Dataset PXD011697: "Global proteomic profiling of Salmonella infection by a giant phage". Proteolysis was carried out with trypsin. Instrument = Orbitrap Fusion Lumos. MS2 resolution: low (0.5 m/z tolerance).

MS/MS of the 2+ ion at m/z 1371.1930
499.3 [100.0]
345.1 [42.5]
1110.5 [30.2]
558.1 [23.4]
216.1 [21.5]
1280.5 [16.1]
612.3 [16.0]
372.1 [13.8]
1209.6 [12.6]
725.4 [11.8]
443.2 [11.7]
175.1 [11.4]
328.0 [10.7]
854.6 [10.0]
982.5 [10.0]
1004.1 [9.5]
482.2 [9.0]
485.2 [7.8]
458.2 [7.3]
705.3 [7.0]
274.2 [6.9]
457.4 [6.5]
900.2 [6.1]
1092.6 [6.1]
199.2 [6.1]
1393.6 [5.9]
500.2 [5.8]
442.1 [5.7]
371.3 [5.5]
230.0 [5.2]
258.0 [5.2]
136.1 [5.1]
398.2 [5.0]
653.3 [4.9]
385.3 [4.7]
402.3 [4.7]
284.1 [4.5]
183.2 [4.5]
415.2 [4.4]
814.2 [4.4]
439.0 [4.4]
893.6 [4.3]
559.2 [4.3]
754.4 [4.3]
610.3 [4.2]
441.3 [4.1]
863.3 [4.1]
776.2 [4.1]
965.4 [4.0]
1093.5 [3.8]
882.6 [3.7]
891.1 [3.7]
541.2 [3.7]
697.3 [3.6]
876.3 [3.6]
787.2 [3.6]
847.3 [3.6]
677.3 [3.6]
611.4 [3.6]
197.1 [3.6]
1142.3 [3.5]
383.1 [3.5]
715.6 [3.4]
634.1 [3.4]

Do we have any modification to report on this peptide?
Yes: carbamidomethylation on C6.

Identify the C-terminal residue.
Arginine (R).

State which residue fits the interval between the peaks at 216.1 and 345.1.
Difference 129.0, in line with glutamate (E) (residue mass 129.0).

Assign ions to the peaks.
m/z 175.1: y1+
m/z 274.2: y2+
m/z 402.3: y3+
m/z 499.3: y4+
m/z 612.3: y5+
m/z 725.4: y6+
m/z 854.6: y7+
m/z 982.5: y8+
m/z 1110.5: y9+
m/z 1209.6: y10+
m/z 1280.5: y11+
m/z 216.1: b2+
m/z 345.1: b3+
m/z 458.2: b4+
m/z 900.2: b8+
m/z 385.3: y3-NH3+
m/z 482.2: y4-NH3+
m/z 965.4: y8-NH3+
m/z 1092.6: y9-H2O+
m/z 199.2: b2-NH3+
m/z 328.0: b3-NH3+
m/z 441.3: b4-NH3+
m/z 697.3: b6-H2O+
m/z 500.2: y4+ isotope

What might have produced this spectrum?
SQELPC[Carbamidomethyl]NADFWLAVQQELLPQVR
How sure: 0.99

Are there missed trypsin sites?
No missed cleavages.

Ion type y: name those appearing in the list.
y1, y2, y3, y4, y5, y6, y7, y8, y9, y10 and y11.